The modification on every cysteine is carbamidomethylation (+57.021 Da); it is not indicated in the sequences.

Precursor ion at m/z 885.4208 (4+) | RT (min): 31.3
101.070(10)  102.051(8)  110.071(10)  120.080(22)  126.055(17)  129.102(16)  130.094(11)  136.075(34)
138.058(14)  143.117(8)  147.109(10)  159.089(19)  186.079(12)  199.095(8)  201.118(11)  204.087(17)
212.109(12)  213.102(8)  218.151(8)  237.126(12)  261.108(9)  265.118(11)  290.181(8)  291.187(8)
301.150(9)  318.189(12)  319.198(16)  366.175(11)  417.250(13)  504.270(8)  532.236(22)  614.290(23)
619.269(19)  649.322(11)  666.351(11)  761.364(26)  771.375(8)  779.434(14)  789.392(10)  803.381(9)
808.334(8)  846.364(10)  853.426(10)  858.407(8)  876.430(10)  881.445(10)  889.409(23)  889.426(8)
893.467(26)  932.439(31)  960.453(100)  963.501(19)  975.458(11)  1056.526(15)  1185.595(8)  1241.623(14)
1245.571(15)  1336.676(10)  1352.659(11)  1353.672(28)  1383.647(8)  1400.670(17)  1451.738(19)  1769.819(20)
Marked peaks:
- 101.070: Imm-Q
- 120.080: Imm-F
- 129.102: y1-H2O
- 136.075: Imm-Y
- 147.109: y1
- 201.118: y2-NH3
- 218.151: y2
- 237.126: b2-NH3
- 265.118: internal TY
- 301.150: internal ATQ
- 319.198: y3
- 614.290: b6
- 649.322: y6-NH3
- 666.351: y6
- 761.364: b7
- 779.434: y7
- 876.430: y8-NH3
- 889.409: b8
- 893.467: y8
- 932.439: b18-H2O(2+)
- 960.453: b9
- 1056.526: y9
- 1185.595: y10
- 1241.623: y23(2+)
- 1245.571: b12
- 1336.676: y13-CH4SO
- 1383.647: y13-NH3
- 1400.670: y13
- 1769.819: parent(2+)
Likeliest peptide: RPGDTSFQAPSTYTVTATQEGGTEYNIM[Oxidation]TVTAK
Conf.: 0.90
Could also be: none in contention
Molecular formula: C151H236N40O56S; Error: -0.8 ppm; Protein match: TSGP4 (M9W8K9); Residues: 71-103; Neutral mass: 3537.654 Da; Stretches of unproven order: R1-S6, S11-T12, Y13-E20, G21-T23, M28-V30

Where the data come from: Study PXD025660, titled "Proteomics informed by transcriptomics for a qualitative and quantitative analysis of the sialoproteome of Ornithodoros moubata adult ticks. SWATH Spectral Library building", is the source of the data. Source species: Ornithodoros moubata. Recorded for this sample: material: saliva; time: adult, newly moulted, 4 months old; treatment: pilocarpine-stimulated salivation. Proteolytic enzyme: trypsin. The mass spectrometer used for acquisition was TripleTOF 6600.